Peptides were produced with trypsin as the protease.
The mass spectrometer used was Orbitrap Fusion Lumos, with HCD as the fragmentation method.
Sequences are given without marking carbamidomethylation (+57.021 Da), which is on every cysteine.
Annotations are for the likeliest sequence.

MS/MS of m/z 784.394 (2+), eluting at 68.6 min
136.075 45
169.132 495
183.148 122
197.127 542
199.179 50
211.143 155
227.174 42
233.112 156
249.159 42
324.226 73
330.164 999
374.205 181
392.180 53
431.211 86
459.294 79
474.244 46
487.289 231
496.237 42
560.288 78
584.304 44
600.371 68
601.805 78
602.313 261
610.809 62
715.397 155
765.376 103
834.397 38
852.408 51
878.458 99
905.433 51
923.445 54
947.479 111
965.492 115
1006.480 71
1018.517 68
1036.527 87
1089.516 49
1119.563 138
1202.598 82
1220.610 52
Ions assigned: {"330.16": "y3", "197.13": "internal-PV", "169.13": "internal-PV-CO", "602.31": "internal-PIYLD", "487.29": "b4", "374.21": "internal-PIY", "233.11": "y2", "715.40": "b6", "211.14": "b2", "1119.56": "b10-H2O", "183.15": "a2", "965.49": "b8", "947.48": "b8-H2O", "765.38": "internal-PIYLDY", "878.46": "b7", "1036.53": "b9", "431.21": "y4", "459.29": "a4", "324.23": "b3", "1018.52": "b9-H2O", "600.37": "b5", "392.18": "internal-YLD", "1220.61": "b11-H2O", "136.08": "imm. Y"}
Best hit: LPIYLDYSATTPVD
Reliability: 99%
Mods: none | Bonds covered: 11 of 13 | Neutral mass: 1566.773 Da | Termini: one end was not made by the enzyme | Order not shown by the fragments: L1-P2, V13-D14